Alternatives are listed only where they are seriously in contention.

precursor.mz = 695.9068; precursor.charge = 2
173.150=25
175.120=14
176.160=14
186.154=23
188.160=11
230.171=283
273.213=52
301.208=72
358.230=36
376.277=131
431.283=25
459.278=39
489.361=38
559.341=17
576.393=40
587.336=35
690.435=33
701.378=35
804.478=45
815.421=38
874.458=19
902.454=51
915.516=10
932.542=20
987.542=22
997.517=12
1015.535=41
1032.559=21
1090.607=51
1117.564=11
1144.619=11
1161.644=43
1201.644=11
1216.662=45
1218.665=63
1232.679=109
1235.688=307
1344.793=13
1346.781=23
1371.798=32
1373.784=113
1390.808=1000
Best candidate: [TMT6plex]-AGTQNNSLK[TMT6plex] [secure]
Chemical formula: C53[13C]8H105N15[15N]2O19
Share of listed intensity explained: 70%
Bonds covered: 8 of 8
Protein's organism: Cupriavidus necator
Residues the ladder does not order: none
Peak assignments: 230.17 tag ion | 273.21 a1 | 301.21 b1 | 358.23 b2 | 376.28 y1 | 431.28 a3 | 459.28 b3 | 489.36 y2 | 559.34 a4 | 576.39 y3 | 587.34 b4 | 690.44 y4 | 701.38 b5 | 804.48 y5 | 815.42 b6 | 874.46 a7 | 902.45 b7 | 915.52 y6-NH3 | 932.54 y6 | 987.54 a8 | 1015.54 b8 | 1090.61 y8 | 1390.81 p

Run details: This sample is of Cupriavidus necator H16 origin. Conditions of this sample: strain: H16; material: cells. Proteolysis: trypsin. For these measurements the instrument was Q Exactive. The peak lists were processed by MaxQuant, which moves fragments of known charge to their 1+ m/z.